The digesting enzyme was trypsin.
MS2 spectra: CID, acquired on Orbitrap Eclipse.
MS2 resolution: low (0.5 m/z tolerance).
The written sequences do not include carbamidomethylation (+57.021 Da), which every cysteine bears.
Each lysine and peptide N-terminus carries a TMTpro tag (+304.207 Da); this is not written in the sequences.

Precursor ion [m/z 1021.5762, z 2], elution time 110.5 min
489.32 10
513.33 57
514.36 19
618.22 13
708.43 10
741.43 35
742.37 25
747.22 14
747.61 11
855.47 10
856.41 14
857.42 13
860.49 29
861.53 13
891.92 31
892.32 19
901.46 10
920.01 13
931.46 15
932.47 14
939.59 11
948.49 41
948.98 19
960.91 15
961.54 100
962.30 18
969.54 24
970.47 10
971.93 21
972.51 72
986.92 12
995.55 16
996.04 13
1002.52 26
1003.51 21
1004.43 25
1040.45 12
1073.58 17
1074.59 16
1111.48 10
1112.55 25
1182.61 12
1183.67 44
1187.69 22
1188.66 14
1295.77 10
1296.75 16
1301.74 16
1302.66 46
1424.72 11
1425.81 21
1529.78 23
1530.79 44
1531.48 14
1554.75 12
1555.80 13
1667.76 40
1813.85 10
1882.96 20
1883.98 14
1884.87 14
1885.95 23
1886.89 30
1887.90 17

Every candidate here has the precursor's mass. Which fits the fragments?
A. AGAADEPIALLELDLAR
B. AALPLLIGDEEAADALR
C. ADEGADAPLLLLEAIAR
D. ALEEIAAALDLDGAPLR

ALEEIAAALDLDGAPLR, choice D.

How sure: 0.99
Identified fragments: 489.32 (b2) | 513.33 (y5) | 514.36 (y5 13C) | 741.43 (y7) | 856.41 (y8) | 860.49 (b5) | 861.53 (b5 13C) | 931.46 (b6) | 969.54 (y9) | 970.47 (y9 13C) | 1002.52 (b7) | 1003.51 (b7 13C) | 1040.45 (y10) | 1073.58 (b8) | 1111.48 (y11) | 1182.61 (y12) | 1295.77 (y13) | 1301.74 (b10) | 1424.72 (y14) | 1529.78 (b12)